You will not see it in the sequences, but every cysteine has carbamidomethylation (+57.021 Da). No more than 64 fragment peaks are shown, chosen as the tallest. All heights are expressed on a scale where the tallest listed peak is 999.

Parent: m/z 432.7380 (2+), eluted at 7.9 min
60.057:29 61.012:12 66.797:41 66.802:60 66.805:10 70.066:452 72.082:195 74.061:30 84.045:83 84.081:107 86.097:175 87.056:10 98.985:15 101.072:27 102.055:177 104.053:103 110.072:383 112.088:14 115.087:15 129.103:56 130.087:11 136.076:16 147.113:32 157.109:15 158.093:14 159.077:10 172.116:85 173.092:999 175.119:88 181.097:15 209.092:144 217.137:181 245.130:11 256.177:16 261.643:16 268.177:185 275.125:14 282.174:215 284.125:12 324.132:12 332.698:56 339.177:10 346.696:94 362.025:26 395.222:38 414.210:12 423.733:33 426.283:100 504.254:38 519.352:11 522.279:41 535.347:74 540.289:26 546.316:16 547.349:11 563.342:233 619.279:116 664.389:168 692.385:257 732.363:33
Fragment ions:
y2 +PG 173.092
b2 +RV 256.177
b4 +LG 426.283
b5 +H 563.342
b5(2+) 282.174
b6 +E 692.385
b6(2+) 346.696
b7(2+) +P 395.222
y3-H2O 284.125
b5-NH3 546.316
a5 535.347
a6 664.389
prec-H2O(2+) 423.733
int GHE 324.132
Imm-P 70.066
Imm-V 72.082
Imm-E-H2O 84.045
Imm-L/I 86.097
Imm-E 102.055
Imm-H 110.072
Imm-R-NH3 112.088
Plausible peptides:
#1 RVLGHEPG	0.98
Chemical formula: C37H61N13O11; Monoisotopic mass: 863.4613 Da; Matched intensity: 68%; Bond coverage: 5 of 7; Taxon: Myxococcus xanthus

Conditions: The sample was taken from Myxococcus xanthus DK 1622. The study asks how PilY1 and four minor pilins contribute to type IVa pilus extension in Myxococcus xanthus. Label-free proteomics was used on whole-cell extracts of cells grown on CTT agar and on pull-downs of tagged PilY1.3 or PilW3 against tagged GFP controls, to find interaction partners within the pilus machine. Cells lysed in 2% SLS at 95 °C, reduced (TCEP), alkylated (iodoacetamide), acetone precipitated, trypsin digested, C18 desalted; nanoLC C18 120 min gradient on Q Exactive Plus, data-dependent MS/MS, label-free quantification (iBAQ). Experimental condition: strain: DK1622 derivative. Protease: trypsin.